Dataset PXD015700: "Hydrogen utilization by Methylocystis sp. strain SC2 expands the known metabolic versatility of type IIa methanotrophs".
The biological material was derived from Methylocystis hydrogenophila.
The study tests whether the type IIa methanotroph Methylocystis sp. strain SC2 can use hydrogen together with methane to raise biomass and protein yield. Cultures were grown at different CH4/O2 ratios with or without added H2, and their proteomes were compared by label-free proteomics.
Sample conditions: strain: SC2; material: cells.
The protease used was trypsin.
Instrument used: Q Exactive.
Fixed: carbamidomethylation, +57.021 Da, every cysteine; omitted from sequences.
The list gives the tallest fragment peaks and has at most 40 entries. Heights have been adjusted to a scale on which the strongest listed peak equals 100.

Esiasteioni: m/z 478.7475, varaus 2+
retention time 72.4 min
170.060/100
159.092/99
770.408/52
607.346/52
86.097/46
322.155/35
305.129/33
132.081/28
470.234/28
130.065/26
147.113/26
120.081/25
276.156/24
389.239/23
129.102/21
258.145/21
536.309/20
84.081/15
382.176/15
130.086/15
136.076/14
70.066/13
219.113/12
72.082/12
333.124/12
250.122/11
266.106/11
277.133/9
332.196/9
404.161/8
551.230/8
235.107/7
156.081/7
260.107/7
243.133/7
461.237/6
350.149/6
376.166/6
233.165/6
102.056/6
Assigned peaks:
m/z 147.113: y_1 +K
m/z 276.156: y_2 +E
m/z 389.239: y_3 +L
m/z 536.309: y_4 +F
m/z 607.346: y_5 +A
m/z 770.408: y_6 +Y
m/z 350.149: b_2 +WY
m/z 129.102: y_1-18
m/z 130.086: y_1-17
m/z 258.145: y_2-18
m/z 322.155: a_2
m/z 470.234: p-17^2
m/z 219.113: int. AF
m/z 235.107: int. YA
m/z 243.133: int. LE
m/z 332.196: int. AFL
m/z 382.176: int. YAF
m/z 461.237: int. AFLE
m/z 84.081: immonium K-17
m/z 86.097: immonium L/I
m/z 102.056: immonium E
m/z 120.081: immonium F
m/z 136.076: immonium Y
m/z 159.092: immonium W
Shortlist:
1. WYAFLEK (confident)
Modified residues: none; Chemical formula: C49H65N9O11; Calculated monoisotopic mass: 955.4804 Da; Bond coverage: 6 of 6; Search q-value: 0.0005; Protein: Probable Ni/Fe-hydrogenase B-type cytochrome subunit (cybH, A0A3G8M8X2); Position in protein: 123-129; Measured neutral mass: 955.480 Da